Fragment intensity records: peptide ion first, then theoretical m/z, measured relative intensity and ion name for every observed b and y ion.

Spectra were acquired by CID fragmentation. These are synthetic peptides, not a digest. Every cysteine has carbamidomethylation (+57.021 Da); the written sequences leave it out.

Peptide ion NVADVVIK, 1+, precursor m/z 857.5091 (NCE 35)
```text
[260.197]=7 (y(2));
[285.156]=7 (b(3));
[359.265]=33 (y(3));
[400.183]=19 (b(4));
[458.334]=51 (y(4));
[499.251]=72 (b(5));
[573.361]=16 (y(5));
[598.320]=100 (b(6));
[644.398]=12 (y(6));
[711.404]=53 (b(7))
```

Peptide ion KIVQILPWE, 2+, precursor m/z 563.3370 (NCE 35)
```text
[334.140]=3 (y(2));
[341.255]=4 (b(3));
[396.771]=2 (b(7)(2+));
[431.193]=85 (y(3));
[469.313]=7 (b(4));
[489.810]=5 (b(8)(2+));
[544.277]=72 (y(4));
[582.397]=51 (b(5));
[657.361]=5 (y(5));
[695.481]=100 (b(6));
[785.419]=7 (y(6));
[792.534]=4 (b(7));
[884.488]=2 (y(7));
[978.614]=14 (b(8))
```

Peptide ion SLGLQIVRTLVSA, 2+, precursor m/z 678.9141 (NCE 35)
```text
[258.145]=1 (b(3));
[276.155]=4 (y(3));
[371.229]=1 (b(4));
[434.274]=2 (b(8)(2+));
[484.798]=6 (b(9)(2+));
[490.287]=3 (y(5));
[499.287]=2 (b(5));
[541.340]=49 (b(10)(2+));
[550.345]=2 (y(10)(2+));
[578.856]=4 (y(11)(2+));
[590.874]=100 (b(11)(2+));
[612.372]=7 (b(6));
[634.390]=42 (b(12)(2+));
[646.388]=12 (y(6));
[711.440]=3 (b(7));
[745.457]=6 (y(7));
[858.541]=4 (y(8));
[867.541]=6 (b(8));
[968.589]=5 (b(9));
[986.599]=4 (y(9));
[1081.673]=20 (b(10));
[1180.741]=12 (b(11))
```

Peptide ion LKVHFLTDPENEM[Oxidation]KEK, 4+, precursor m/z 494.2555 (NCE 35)
```text
[147.113]=1 (y(1));
[227.448]=3 (y(5)(3+));
[239.660]=1 (b(4)(2+));
[242.186]=3 (b(2));
[276.155]=5 (y(2));
[313.195]=10 (b(5)(2+));
[340.668]=2 (y(5)(2+));
[341.255]=3 (b(3));
[369.737]=14 (b(6)(2+));
[379.169]=1 (y(9)(3+));
[394.217]=1 (b(10)(3+));
[397.689]=15 (y(6)(2+));
[404.250]=3 (y(3));
[412.852]=7 (y(10)(3+));
[420.261]=5 (b(7)(2+));
[432.231]=3 (b(11)(3+));
[450.547]=3 (y(11)(3+));
[462.211]=4 (y(7)(2+));
[475.245]=8 (b(12)(3+));
[477.774]=42 (b(8)(2+));
[478.314]=100 (b(4));
[510.737]=76 (y(8)(2+));
[524.257]=1 (b(13)(3+));
[526.300]=8 (b(9)(2+));
[545.256]=6 (y(13)(3+));
[551.286]=5 (y(4));
[566.956]=3 (b(14)(3+));
[568.250]=7 (y(9)(2+));
[578.279]=58 (y(14)(3+));
[590.822]=15 (b(10)(2+));
[609.970]=9 (b(15)(3+));
[618.774]=39 (y(10)(2+));
[620.977]=9 (y(15)(3+));
[625.382]=6 (b(5));
[647.843]=3 (b(11)(2+));
[675.316]=17 (y(11)(2+));
[680.328]=2 (y(5));
[712.364]=4 (b(12)(2+));
[748.851]=12 (y(12)(2+));
[785.882]=2 (b(13)(2+));
[794.371]=5 (y(6));
[817.380]=1 (y(13)(2+));
[954.541]=3 (b(8));
[1020.467]=1 (y(8))
```

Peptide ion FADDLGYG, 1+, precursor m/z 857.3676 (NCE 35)
```text
[334.140]=2 (b(3));
[409.208]=1 (y(4));
[449.167]=5 (b(4));
[524.235]=2 (y(5));
[562.251]=13 (b(5));
[619.272]=15 (b(6));
[639.262]=2 (y(6));
[710.299]=1 (y(7));
[782.336]=100 (b(7))
```

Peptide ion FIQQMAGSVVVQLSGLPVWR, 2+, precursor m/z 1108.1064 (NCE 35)
```text
[361.198]=5 (y(2));
[389.218]=3 (b(3));
[517.277]=4 (b(4));
[557.319]=100 (y(4));
[577.838]=2 (y(10)(2+));
[627.372]=4 (y(11)(2+));
[648.317]=5 (b(5));
[670.404]=9 (y(5));
[676.906]=3 (y(12)(2+));
[719.354]=7 (b(6));
[720.422]=3 (y(13)(2+));
[727.425]=28 (y(6));
[748.933]=3 (y(14)(2+));
[776.376]=6 (b(7));
[784.451]=6 (y(15)(2+));
[814.457]=33 (y(7));
[863.408]=10 (b(8));
[927.541]=21 (y(8));
[962.476]=24 (b(9));
[978.030]=19 (y(18)(2+));
[1034.572]=15 (y(19)(2+));
[1055.600]=41 (y(9));
[1061.545]=15 (b(10));
[1154.668]=26 (y(10));
[1160.613]=13 (b(11));
[1253.736]=38 (y(11));
[1288.672]=9 (b(12));
[1352.805]=11 (y(12));
[1401.756]=24 (b(13));
[1439.837]=9 (y(13));
[1488.788]=12 (b(14));
[1496.858]=14 (y(14));
[1545.809]=5 (b(15));
[1567.896]=11 (y(15));
[1658.893]=54 (b(16));
[1698.936]=5 (y(16));
[1826.995]=3 (y(17));
[1855.015]=4 (b(18));
[1955.053]=1 (y(18))
```

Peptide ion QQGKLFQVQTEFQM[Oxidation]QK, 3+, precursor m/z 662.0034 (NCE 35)
```text
[275.171]=3 (y(2));
[422.207]=12 (y(3));
[442.241]=6 (b(4));
[464.216]=9 (y(7)(2+));
[465.264]=6 (b(8)(2+));
[528.245]=22 (y(8)(2+));
[529.293]=16 (b(9)(2+));
[550.265]=16 (y(4));
[577.779]=12 (y(9)(2+));
[579.817]=12 (b(10)(2+));
[641.808]=19 (y(10)(2+));
[644.338]=100 (b(11)(2+));
[697.334]=44 (y(5));
[702.393]=3 (b(6));
[715.343]=3 (y(11)(2+));
[717.872]=9 (b(12)(2+));
[826.376]=28 (y(6));
[855.419]=6 (b(14)(2+));
[864.443]=25 (y(14)(2+));
[919.449]=12 (b(15)(2+));
[927.424]=47 (y(7));
[928.472]=28 (y(15)(2+));
[929.520]=12 (b(8));
[1055.483]=16 (y(8));
[1057.579]=3 (b(9))
```

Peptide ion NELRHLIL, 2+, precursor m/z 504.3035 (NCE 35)
```text
[244.093]=2 (b(2));
[245.186]=11 (y(2));
[325.672]=2 (b(5)(2+));
[358.270]=1 (y(3));
[382.214]=11 (b(6)(2+));
[438.756]=100 (b(7)(2+));
[447.282]=38 (y(7)(2+));
[495.329]=93 (y(4));
[763.421]=22 (b(6));
[764.514]=6 (y(6));
[876.505]=13 (b(7));
[893.557]=3 (y(7))
```

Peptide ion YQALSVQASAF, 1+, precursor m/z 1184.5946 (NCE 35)
```text
[363.166]=3 (b(3));
[476.250]=5 (b(4));
[523.251]=12 (y(5));
[563.282]=3 (b(5));
[622.320]=5 (y(6));
[662.351]=17 (b(6));
[709.352]=6 (y(7));
[790.409]=18 (b(7));
[822.436]=6 (y(8));
[861.446]=32 (b(8));
[893.473]=11 (y(9));
[948.479]=45 (b(9));
[1019.516]=100 (b(10));
[1021.531]=3 (y(10))
```